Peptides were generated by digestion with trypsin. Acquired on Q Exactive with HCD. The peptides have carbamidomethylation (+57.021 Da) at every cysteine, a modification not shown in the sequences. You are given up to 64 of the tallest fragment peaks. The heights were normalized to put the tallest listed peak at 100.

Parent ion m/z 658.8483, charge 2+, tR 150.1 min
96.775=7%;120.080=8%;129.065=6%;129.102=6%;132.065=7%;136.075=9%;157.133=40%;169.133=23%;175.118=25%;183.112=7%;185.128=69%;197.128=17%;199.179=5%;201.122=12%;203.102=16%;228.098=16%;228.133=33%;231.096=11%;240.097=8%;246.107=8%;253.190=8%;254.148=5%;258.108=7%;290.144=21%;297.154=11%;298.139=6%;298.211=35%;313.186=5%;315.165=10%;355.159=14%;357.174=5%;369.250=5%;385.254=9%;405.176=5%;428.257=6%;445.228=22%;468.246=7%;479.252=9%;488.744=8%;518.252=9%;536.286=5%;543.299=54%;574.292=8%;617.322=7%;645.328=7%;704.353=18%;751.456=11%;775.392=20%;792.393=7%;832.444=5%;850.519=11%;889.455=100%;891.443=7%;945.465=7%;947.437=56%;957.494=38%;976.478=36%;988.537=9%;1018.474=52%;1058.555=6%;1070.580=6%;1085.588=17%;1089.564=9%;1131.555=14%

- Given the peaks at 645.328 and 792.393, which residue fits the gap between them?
  A gap of 147.065 fits phenylalanine (F), residue mass 147.068.

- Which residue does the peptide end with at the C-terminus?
  R = arginine.

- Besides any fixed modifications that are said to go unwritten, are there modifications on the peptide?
  Negative.

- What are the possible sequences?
  AGVLSPFAGQVDR, 99%

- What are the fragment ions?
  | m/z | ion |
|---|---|
| 889.455 | y(8) |
| 976.478 | y(9) |
| 228.133 | b(3) |
| 175.118 | y(1) |
| 445.228 | y(8)²⁺ |
| 290.144 | y(2) |
| 1089.564 | y(10) |
| 574.292 | y(5) |
| 120.080 | F immonium |
| 488.744 | y(9)²⁺ |
| 645.328 | y(6) |
| 792.393 | y(7) |
| 129.065 | b(2) |
| 536.286 | y(10)-H2O²⁺ |

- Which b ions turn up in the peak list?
  b2 and b3.

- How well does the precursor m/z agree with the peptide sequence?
  We calculate m/z 658.8515, so the error is -4.9 ppm.

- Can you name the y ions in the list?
  y1, y2, y5, y6, y7, y8, y9 and y10.